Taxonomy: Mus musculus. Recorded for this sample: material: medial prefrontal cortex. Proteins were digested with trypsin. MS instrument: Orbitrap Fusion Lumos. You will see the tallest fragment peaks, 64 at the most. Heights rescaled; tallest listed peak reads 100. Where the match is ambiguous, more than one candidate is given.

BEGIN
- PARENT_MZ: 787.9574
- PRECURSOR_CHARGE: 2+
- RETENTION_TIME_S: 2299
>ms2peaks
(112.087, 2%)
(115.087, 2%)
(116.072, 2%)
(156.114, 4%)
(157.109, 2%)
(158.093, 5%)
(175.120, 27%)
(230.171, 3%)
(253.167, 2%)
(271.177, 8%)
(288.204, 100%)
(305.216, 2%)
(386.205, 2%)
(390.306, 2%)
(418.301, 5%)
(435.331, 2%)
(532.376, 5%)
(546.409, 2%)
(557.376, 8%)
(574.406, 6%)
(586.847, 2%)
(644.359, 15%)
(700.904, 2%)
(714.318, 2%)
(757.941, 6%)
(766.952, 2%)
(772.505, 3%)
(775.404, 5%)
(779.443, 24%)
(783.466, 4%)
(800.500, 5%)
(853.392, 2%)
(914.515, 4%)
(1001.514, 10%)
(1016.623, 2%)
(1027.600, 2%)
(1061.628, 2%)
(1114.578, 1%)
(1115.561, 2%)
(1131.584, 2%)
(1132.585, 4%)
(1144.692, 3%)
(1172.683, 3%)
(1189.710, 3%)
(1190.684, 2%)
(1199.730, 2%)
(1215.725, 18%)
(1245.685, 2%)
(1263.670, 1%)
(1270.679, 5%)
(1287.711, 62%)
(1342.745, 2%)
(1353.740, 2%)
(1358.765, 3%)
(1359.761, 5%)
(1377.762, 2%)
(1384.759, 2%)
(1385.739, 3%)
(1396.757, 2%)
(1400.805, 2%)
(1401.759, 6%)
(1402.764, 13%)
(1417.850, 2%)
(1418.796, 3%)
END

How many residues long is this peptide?
A total of 10 residues.

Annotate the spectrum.
175.120 y1+
288.204 y2+
1001.514 y8+
418.301 b1+
574.406 b2+
800.500 b4+
1172.683 b7+
586.847 b7++
1287.711 b8+
644.359 b8++
1400.805 b9+
700.904 b9++
157.109 y1-H2O+
158.093 y1-NH3+
271.177 y2-NH3+
386.205 y3-NH3+
557.376 b2-NH3+
783.466 b4-NH3+
914.515 b5-NH3+
1027.600 b6-NH3+
1270.679 b8-NH3+
390.306 a1+
546.409 a2+
772.505 a4+
1144.692 a7+
779.443 precursor-NH3++
714.318 internal PEMLQD
112.087 Imm-R-NH3
305.216 intact tag

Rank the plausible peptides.
(+304.21)-LRPEMLQDLR
Posterior probability: 99%

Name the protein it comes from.
Neuron-specific calcium-binding protein hippocalcin (Hpca, P84075), residues 8 to 17.

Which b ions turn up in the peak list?
b1, b2, b4, b7, b8 and b9.

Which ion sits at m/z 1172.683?
The m/z 1172.683 peak is b7+, meaning the first 7 residues (LRPEMLQ), charge 1+.